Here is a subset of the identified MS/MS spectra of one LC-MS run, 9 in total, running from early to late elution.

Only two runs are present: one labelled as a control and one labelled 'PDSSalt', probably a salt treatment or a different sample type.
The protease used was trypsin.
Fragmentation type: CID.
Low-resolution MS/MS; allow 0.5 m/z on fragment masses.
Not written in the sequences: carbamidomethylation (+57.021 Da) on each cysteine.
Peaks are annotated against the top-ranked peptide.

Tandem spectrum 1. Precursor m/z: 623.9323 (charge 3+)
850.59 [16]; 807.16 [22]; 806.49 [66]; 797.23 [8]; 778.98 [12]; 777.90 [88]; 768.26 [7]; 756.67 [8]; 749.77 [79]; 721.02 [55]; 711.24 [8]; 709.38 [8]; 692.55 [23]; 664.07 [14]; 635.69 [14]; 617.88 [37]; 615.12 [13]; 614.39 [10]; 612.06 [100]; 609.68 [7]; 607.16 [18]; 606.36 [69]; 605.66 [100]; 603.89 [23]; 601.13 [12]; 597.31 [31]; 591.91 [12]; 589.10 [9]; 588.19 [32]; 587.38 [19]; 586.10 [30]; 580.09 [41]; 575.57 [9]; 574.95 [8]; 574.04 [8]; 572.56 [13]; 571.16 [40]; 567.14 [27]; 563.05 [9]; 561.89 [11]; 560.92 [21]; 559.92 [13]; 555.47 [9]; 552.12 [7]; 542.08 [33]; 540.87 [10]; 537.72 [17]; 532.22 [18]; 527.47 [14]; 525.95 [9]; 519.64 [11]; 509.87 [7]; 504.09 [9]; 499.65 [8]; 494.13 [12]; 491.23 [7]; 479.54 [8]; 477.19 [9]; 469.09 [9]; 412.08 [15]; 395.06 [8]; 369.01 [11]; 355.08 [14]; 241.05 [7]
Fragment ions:
241.05  b4-18
355.08  b6-18 or y7(2+)
412.08  b7-18
537.72  b17(2+)
571.16  y13(2+)
586.10  y23(3+)
609.68  b19(2+)
617.88  p-18(3+)
664.07  y16(2+)
692.55  y17(2+)
709.38  y7
721.02  y18(2+)
749.77  y19(2+)
768.26  b13-18
777.90  y20(2+)
806.49  y21(2+)
Candidate sequences:
  GGGSGGGGGGGAGGSSGSGGEGHPR	0.90
PTMs: none
Neutral mass: 1868.775 Da

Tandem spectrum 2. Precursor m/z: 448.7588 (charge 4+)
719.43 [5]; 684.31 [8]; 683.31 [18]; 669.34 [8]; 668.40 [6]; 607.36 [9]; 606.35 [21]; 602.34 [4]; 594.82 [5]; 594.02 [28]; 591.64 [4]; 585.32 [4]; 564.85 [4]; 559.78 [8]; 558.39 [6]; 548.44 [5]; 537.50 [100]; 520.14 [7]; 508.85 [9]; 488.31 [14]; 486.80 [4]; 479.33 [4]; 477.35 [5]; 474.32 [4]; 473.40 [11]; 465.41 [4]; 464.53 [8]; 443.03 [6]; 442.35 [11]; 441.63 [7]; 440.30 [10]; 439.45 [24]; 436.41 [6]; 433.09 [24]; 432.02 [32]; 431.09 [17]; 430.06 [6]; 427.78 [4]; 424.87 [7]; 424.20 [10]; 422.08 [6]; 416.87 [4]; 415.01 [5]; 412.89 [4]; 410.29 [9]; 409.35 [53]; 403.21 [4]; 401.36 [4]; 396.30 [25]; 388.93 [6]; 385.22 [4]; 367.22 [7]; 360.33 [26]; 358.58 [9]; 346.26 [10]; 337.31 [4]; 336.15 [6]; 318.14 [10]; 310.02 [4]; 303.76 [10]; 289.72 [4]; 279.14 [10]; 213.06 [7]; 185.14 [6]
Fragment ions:
303.76  b5(2+)
346.26  b3-18
360.33  b6(2+)
409.35  y8(2+)
424.20  b8(2+)
439.45  y13(3+)
473.40  y9(2+)
477.35  b4
488.31  b9(2+)
508.85  y10(2+)
537.50  y11(2+)
594.02  y12(2+)
606.35  b5
607.36  b5 iso1
719.43  b6
Candidate sequences:
  LHIIELGAQPGKPGFSK	0.99
PTMs: none
Neutral mass: 1791.006 Da

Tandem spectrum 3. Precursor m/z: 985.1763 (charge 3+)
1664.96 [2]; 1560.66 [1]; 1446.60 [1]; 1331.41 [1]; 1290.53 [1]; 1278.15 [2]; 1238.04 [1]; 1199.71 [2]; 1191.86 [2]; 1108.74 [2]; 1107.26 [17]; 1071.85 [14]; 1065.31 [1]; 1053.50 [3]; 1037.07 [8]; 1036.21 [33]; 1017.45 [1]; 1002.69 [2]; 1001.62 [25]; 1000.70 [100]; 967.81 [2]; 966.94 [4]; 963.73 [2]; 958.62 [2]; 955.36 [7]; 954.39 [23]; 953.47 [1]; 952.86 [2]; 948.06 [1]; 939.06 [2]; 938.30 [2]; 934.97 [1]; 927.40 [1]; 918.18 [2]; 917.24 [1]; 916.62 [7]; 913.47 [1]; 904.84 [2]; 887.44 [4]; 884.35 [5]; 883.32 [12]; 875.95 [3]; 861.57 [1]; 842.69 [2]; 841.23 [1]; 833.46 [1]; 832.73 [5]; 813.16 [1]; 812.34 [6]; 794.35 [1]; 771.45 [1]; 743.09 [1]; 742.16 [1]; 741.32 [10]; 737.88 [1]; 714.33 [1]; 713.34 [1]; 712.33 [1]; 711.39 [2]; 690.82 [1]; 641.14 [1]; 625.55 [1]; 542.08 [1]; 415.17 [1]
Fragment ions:
741.32  b7
742.16  b7 iso1
812.34  b8
813.16  b8 iso1
832.73  y18(2+)
875.95  b20-18(2+)
883.32  b9
884.35  b9 iso1
916.62  y20(2+)
954.39  b10
955.36  b10 iso1
1000.70  y22(2+)
1036.21  y23(2+)
1053.50  b24(2+)
1071.85  y24(2+)
1107.26  y25(2+)
1199.71  y27(2+)
Candidate sequences:
  (+42.01)-AESPENAAAAPAPAPPAAAAPAPAPKPSPPAR	0.90
PTMs: acetylation on the N-terminus
Neutral mass: 2952.507 Da

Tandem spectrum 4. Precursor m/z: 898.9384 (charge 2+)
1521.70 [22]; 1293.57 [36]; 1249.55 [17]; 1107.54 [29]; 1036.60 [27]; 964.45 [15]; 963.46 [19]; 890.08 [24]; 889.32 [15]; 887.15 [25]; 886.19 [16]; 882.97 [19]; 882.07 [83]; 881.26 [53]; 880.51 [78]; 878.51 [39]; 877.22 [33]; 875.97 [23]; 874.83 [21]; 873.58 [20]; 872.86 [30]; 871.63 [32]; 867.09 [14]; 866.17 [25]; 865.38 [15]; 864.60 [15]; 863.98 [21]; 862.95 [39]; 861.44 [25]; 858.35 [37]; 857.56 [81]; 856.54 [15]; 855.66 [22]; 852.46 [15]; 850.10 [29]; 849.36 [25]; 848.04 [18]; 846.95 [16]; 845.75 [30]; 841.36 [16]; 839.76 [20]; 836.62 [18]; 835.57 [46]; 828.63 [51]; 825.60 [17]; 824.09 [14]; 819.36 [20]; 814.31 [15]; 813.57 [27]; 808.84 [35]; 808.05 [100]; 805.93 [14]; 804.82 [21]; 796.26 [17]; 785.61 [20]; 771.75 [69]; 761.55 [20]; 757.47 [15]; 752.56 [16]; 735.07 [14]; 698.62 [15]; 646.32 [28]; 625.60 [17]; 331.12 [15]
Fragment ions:
331.12  y3
646.32  y6
761.55  y14(2+) or b7
825.60  y15(2+)
873.58  y8
890.08  p-18(2+)
1036.60  y9
1107.54  y10
1293.57  y12
1521.70  y14
Candidate sequences:
  FQDLGEAYQVLSDPSK	0.90
PTMs: none
Neutral mass: 1795.862 Da

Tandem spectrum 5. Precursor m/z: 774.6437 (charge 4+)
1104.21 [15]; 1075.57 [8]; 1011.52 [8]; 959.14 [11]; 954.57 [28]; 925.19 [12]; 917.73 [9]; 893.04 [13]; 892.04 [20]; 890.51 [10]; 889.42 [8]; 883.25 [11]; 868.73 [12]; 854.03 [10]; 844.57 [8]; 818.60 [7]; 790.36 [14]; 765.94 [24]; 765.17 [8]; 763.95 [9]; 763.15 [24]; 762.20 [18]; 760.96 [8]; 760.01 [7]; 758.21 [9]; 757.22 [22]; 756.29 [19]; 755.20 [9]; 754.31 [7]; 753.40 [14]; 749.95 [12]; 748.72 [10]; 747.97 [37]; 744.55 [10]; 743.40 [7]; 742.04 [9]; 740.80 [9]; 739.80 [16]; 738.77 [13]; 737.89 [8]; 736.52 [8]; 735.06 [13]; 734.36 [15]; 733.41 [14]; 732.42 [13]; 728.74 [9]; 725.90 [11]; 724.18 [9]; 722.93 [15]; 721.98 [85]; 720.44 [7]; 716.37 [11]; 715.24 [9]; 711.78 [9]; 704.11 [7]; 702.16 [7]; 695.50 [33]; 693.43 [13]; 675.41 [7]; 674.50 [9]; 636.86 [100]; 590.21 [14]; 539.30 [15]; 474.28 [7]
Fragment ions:
695.50  b12(2+)
747.97  y13-18(2+)
753.40  b6
754.31  b6 iso1
757.22  y13(2+)
790.36  y6
854.03  y15(2+)
889.42  y7
890.51  b16(2+)
954.57  b17(2+)
959.14  y17(2+)
1075.57  y9
1104.21  b20(2+)
Candidate sequences:
  QRPLEEPEAEPLPPPVQLGEVDEEELR	0.90
PTMs: none
Neutral mass: 3094.546 Da

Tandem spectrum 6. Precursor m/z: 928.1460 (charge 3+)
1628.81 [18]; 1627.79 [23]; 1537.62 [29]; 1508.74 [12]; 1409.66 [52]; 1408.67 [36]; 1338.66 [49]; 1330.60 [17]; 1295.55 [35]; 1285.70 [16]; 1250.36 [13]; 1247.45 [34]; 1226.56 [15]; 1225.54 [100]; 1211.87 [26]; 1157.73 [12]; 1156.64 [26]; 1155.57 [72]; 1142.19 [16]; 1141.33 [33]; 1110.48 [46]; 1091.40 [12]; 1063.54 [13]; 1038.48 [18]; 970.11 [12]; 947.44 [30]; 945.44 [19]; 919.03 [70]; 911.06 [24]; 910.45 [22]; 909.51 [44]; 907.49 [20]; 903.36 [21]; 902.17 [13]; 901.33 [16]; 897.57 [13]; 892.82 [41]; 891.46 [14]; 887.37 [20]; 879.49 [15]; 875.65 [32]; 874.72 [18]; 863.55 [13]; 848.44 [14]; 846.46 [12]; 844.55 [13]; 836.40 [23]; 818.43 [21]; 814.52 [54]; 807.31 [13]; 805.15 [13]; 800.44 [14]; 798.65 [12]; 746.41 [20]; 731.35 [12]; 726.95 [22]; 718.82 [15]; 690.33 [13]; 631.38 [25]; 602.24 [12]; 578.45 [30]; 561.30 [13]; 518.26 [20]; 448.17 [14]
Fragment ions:
578.45  y10(2+)
602.24  y5
726.95  y13(2+)
731.35  y6
814.52  b15(2+)
844.55  y7
848.44  y15(2+)
909.51  b9-18
910.45  b9-18 iso1
945.44  y8
970.11  b18(2+)
1091.40  b20(2+)
1155.57  y10
1156.64  y10 iso1
1211.87  b22(2+)
1247.45  b23(2+)
1285.70  y23(2+)
1330.60  b12
1627.79  b15
1628.81  b15 iso1
Candidate sequences:
  VLTVLNEASCKDPAEPLTLEQIADR	0.90
PTMs: only the fixed ones
Neutral mass: 2781.416 Da

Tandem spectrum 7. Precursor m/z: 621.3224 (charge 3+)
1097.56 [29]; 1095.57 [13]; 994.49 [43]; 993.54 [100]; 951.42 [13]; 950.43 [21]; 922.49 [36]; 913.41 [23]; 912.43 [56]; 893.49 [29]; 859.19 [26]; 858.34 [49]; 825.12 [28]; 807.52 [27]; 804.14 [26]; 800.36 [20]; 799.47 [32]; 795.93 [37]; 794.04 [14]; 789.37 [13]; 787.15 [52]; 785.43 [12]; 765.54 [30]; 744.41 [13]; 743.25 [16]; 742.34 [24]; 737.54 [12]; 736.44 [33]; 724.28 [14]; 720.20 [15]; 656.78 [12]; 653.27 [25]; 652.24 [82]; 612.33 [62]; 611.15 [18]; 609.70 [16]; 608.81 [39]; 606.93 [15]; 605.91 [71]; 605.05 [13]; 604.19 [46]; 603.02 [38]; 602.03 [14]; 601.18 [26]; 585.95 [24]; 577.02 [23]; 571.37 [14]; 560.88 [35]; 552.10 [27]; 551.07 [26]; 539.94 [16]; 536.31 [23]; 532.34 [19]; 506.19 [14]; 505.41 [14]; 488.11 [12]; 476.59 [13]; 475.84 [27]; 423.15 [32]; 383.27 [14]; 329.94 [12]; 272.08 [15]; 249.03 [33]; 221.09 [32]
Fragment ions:
423.15  y3
539.94  b11-18(2+)
552.10  y4
724.28  b7-17
794.04  b15(2+)
858.34  b16(2+)
893.49  b9-18
Candidate sequences:
  NGVEEVLGLGQLTEFEK	0.99
PTMs: none
Neutral mass: 1860.945 Da

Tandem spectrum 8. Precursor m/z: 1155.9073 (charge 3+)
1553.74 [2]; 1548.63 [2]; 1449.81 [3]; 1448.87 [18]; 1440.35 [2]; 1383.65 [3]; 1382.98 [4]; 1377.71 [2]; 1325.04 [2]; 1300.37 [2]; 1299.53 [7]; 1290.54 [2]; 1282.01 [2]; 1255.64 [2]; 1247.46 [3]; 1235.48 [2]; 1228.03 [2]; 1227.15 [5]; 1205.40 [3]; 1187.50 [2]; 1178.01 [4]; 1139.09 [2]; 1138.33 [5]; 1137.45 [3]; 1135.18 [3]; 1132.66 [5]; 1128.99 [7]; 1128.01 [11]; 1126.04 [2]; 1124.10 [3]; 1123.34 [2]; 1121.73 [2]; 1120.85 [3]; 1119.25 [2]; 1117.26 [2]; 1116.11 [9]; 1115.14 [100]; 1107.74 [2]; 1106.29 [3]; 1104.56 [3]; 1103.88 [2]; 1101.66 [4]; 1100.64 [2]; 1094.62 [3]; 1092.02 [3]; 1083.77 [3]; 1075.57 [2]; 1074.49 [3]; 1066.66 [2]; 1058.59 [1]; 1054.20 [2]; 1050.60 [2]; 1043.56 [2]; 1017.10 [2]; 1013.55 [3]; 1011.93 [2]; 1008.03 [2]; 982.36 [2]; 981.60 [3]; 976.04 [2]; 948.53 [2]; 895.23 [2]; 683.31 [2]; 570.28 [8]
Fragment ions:
570.28  y5
1013.55  y10
1094.62  y11-18
1128.01  b25(2+)
1187.50  b12-18
1205.40  b12
1227.15  b27(2+)
1255.64  b28(2+)
1448.87  b32(2+)
Candidate sequences:
  (+42.01)-ADDHYSSSAASAPSPAAAAAAEAAAVVGSSVIPIVNK	0.90
PTMs: acetylation on the N-terminus
Neutral mass: 3464.700 Da

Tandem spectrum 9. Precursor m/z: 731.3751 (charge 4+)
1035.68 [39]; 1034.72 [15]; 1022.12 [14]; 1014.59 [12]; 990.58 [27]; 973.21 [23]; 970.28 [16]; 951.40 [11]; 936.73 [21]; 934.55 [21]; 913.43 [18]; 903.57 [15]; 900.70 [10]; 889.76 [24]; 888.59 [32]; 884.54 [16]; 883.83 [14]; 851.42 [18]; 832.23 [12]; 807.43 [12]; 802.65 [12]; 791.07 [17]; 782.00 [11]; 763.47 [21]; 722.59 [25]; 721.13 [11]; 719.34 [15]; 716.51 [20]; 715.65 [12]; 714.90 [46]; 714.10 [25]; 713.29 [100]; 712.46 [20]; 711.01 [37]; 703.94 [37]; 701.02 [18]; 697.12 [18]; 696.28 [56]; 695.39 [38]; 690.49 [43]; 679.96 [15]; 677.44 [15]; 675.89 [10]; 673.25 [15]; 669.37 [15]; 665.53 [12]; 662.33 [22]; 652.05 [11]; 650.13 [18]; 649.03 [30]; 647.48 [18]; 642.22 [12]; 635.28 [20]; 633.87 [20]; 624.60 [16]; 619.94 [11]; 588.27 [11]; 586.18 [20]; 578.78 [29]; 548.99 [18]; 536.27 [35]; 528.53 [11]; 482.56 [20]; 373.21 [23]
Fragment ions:
373.21  y3
536.27  y4
635.28  y5
763.47  y6
802.65  y14(2+)
832.23  b15(2+)
888.59  b16(2+)
934.55  y16(2+)
970.28  y17(2+)
1035.68  y18(2+)
Candidate sequences:
  VIENANVIMATYEDVLLGDVQVYPEK	0.90
PTMs: none
Neutral mass: 2921.471 Da